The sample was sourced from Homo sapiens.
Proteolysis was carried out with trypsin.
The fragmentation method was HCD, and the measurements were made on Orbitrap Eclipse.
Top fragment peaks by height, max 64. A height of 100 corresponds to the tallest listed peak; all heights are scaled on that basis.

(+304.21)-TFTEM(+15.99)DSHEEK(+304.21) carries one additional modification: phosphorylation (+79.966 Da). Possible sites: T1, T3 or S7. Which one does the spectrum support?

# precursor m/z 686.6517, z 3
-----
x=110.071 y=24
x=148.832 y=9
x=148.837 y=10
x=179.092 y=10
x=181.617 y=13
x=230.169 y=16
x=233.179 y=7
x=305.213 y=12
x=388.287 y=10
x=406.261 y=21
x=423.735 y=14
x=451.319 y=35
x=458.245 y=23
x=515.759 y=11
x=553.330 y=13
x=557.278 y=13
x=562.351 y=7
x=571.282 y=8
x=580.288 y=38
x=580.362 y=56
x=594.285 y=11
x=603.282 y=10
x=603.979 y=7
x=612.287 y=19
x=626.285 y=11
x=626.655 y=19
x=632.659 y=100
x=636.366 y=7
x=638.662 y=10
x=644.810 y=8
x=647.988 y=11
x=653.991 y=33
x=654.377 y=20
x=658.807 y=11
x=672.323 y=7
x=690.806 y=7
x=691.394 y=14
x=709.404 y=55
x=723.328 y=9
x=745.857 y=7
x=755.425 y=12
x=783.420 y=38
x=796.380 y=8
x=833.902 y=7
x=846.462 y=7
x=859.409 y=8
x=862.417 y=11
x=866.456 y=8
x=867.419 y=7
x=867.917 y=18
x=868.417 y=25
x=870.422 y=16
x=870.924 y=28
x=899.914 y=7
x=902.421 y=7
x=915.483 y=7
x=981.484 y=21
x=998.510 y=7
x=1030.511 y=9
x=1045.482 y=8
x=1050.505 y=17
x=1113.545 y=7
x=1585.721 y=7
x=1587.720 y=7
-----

Supporting ion data: b3 at 654.377, b4 at 783.420 and b6 at 1045.482. Fit: S7, not T3. On the basis of b1 at 406.261, b3 at 654.377 and b4 at 783.420, the site that fits is S7, not T1. The residue carrying it is S7: (+304.21)-TFTEM(+15.99)DS(+79.97)HEEK(+304.21).

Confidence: 0.99
Fragment ions: 110.071 is imm H; 305.213 is intact tag; 406.261 is b1; 423.735 is y4++; 451.319 is y1; 458.245 is y5-H3PO4++; 515.759 is y6-H3PO4++; 553.330 is b2; 562.351 is y2-H2O; 580.362 is y2; 626.285 is b8-H3PO4++; 636.366 is b3-H2O; 653.991 is p-H3PO4+++; 654.377 is b3; 690.806 is b9-H3PO4++; 691.394 is y3-H2O; 709.404 is y3; 755.425 is a4; 783.420 is b4; 846.462 is y4; 866.456 is b5-CH4SO; 915.483 is y5-H3PO4; 981.484 is b6-CH4SO; 1030.511 is y6-H3PO4; 1045.482 is b6